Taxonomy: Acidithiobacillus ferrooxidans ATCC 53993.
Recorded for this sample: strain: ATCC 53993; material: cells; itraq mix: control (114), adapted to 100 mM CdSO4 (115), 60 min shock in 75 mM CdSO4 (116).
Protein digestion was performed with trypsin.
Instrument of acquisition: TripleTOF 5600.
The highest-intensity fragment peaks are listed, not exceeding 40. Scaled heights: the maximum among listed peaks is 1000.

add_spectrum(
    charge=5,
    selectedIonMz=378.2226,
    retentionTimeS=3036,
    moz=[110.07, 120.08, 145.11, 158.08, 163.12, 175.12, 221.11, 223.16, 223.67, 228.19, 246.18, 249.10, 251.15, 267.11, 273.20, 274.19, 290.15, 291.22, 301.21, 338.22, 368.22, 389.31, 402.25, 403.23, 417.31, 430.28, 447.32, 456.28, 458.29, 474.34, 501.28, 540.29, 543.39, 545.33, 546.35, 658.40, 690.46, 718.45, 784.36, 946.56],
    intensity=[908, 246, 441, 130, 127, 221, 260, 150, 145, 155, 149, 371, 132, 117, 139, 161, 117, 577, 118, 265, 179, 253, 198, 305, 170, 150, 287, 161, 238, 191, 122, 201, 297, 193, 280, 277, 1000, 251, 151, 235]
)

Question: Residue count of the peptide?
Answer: Residue count: 12.

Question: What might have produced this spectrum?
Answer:
#1 [+144.1021]-K[+144.1021]GPFIDEHLDRK[+144.1021], 0.99

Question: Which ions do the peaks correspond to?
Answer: [(110.07, "imm H"), (120.08, "imm F"), (145.11, "intact tag"), (274.19, "y1-NH3"), (291.22, "y1"), (338.22, "y4^2+"), (389.31, "a1"), (417.31, "b1"), (447.32, "y2"), (474.34, "b2"), (543.39, "a3"), (545.33, "y3-NH3"), (658.40, "y4-NH3"), (690.46, "a4"), (718.45, "b4"), (946.56, "b6")]